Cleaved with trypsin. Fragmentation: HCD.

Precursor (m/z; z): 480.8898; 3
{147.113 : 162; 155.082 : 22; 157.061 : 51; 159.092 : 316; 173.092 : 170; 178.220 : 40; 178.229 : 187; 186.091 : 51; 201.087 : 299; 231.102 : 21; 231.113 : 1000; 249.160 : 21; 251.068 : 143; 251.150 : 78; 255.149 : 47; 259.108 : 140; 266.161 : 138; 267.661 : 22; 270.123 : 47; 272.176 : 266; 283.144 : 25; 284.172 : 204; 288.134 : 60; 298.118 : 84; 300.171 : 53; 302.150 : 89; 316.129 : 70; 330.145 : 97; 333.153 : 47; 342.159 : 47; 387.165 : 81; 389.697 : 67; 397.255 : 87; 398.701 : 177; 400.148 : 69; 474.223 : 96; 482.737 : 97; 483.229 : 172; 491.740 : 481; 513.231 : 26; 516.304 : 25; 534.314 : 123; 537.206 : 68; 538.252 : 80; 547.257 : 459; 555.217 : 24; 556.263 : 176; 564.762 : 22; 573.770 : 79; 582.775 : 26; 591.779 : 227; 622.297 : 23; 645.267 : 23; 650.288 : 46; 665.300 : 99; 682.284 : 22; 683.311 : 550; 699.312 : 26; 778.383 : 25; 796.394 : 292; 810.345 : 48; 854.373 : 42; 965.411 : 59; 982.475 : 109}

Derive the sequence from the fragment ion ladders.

For precursor m/z 480.8898 and charge 3+: neutral mass 1439.648 Da.

Take water plus a proton (19.018) as the start and read the y series from the C-terminus:
y1 147.113: +128.095 = K
y2 284.172: +137.059 = H
y3 397.255: +113.083 = L/I
y4 534.314: +137.059 = H
y5 683.311: +148.997 = C(+45.99)
y6 796.394: +113.083 = L/I
y7 982.475: +186.081 = W
Remainder from the last y ion to MH+: 458.18 = a stretch that the mass alone does not identify

The b series goes from the N-terminus, and its starting value is a proton (1.007):
b2 259.108: +258.101 = tentatively E + E
b3 330.145: +71.037 = A
b5 645.267: +315.122 = tentatively E + W, order unknown

Given the precursor mass, the b ion at 330.145 and the y ion at 982.475 break bonds that are 129.04 apart: E

The steps fix (258.101 Da)AEWLC[Methylthio]HLHK, where a mass stands for residues that they leave open. Mass does not tell L from I, so L stands for either.

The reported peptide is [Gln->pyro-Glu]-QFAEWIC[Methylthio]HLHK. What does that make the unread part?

258.101 Da is [Gln->pyro-Glu]-QF, whose residues add up to 258.100.
Peptide mass: 1439.648 Da (calculated).

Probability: 99%
Fragment assignments: 147.113 [y1] | 159.092 [immonium W] | 173.092 [int(AE-CO)] | 201.087 [int(AE)] | 231.113 [a2] | 251.150 [int(HL)] | 259.108 [b2] | 266.161 [y2-H2O] | 267.661 [y4^2] | 272.176 [int(WI-CO)] | 284.172 [y2] | 288.134 [int(EW-CO)] | 298.118 [int(EW-H2O)] | 300.171 [int(WI)] | 302.150 [a3] | 316.129 [int(EW)] | 330.145 [b3] | 342.159 [y5^2] | 387.165 [int(AEW)] | 397.255 [y3] | 398.701 [y6^2] | 400.148 [int(IC[Methylthio]H)] | 483.229 [y7-NH3^2] | 491.740 [y7^2] | 513.231 [int(IC[Methylthio]HL)] | 516.304 [y4-H2O] | 534.314 [y4] | 537.206 [int(C[Methylthio]HLH)] | 547.257 [y8-H2O^2] | 556.263 [y8^2] | 582.775 [y9-H2O^2] | 591.779 [y9^2] | 645.267 [b5] | 683.311 [y5] | 796.394 [y6] | 982.475 [y7]